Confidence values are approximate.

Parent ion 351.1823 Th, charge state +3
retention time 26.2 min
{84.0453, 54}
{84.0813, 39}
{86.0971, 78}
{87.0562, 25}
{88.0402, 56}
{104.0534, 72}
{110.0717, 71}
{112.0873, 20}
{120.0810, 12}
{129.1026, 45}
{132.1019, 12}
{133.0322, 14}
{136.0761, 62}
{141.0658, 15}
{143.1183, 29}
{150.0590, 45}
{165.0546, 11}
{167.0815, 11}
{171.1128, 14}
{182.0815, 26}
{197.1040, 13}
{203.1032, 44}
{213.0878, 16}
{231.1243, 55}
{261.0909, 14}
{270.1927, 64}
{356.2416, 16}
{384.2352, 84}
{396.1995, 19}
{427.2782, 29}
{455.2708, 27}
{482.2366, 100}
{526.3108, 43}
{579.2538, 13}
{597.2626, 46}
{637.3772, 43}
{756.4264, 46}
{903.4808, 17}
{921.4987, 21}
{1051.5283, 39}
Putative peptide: RLNADGRSY
Chance of being right: 99%
Alternatives: n/a
Formula: C43H70N16O15 | Theoretical neutral mass: 1050.5207 Da | Precursor mass error: +4.2 ppm | Matched intensity: 47% | Backbone bonds with an ion: 5 of 8 | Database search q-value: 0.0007 | Source protein: DnaJ homolog subfamily B member 4 (DNAJB4, Q9UDY4) | Precursor neutral mass: 1050.525 Da
Marked peaks:
482.2366	y4
384.2352	b3
86.0971	immonium L/I
270.1927	b2
136.0761	immonium Y
88.0402	immonium D
597.2626	y5
1051.5283	parent
427.2782	a4
455.2708	b4
182.0815	y1
87.0562	immonium N
112.0873	immonium R-NH3
356.2416	a3
579.2538	y5-H2O

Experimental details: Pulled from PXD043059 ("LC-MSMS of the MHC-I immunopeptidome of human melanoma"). Sampled organism(s): Homo sapiens. Conditions of this sample: extract: MHC class I immunoprecipitated peptides. Which protease was used? None; the peptides were measured undigested. The instrument was orbitrap.